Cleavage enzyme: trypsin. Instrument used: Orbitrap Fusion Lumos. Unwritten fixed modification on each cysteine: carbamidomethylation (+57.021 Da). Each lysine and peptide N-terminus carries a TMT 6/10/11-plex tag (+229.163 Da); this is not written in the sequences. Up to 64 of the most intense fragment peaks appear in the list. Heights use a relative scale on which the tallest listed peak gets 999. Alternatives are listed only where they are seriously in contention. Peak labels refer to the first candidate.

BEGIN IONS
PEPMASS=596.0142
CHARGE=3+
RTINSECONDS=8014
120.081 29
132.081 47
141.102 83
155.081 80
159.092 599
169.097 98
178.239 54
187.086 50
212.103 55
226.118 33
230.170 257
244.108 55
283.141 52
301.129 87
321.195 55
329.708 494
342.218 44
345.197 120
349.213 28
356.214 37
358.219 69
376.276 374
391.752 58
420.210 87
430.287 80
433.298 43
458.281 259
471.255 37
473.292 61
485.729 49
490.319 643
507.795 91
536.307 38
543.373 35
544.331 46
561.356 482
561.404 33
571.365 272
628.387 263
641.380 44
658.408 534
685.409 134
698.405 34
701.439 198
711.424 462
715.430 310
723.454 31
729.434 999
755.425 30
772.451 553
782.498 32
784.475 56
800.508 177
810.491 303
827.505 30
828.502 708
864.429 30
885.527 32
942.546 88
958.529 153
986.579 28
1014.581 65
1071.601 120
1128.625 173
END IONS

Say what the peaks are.
PA-CO internal = 141.102, GP internal = 155.081, imm. W = 159.092, PA internal = 169.097, GGP internal = 212.103, GPA internal = 226.118, tag ion = 230.170, WG internal = 244.108, PAN internal = 283.141, WGG internal = 301.129, y(4)-NH3++ = 321.195, y(4)++ = 329.708, b(1)+ = 345.197, y(5)++ = 358.219, y(1)+ = 376.276, a(2)+ = 430.287, b(2)+ = 458.281, y(7)-NH3++ = 471.255, y(2)-NH3+ = 473.292, y(2)+ = 490.319, a(3)+ = 543.373, y(3)-NH3+ = 544.331, y(3)+ = 561.356, b(3)+ = 571.365, b(4)+ = 628.387, y(4)-NH3+ = 641.380, y(4)+ = 658.408, y(5)-NH3+ = 698.405, a(5)+ = 701.439, b(5)-H2O+ = 711.424, y(5)+ = 715.430, b(5)+ = 729.434, y(6)-NH3+ = 755.425, y(6)+ = 772.451, a(6)+ = 800.508, b(6)-H2O+ = 810.491, b(6)+ = 828.502, y(7)+ = 958.529, b(7)+ = 1014.581, b(8)+ = 1071.601, b(9)+ = 1128.625

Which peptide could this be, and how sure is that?
* DLLGTVWGGPANK (confidence 99%)

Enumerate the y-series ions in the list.
y1, y2, y3, y4, y5, y6 and y7.

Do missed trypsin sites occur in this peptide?
It has none.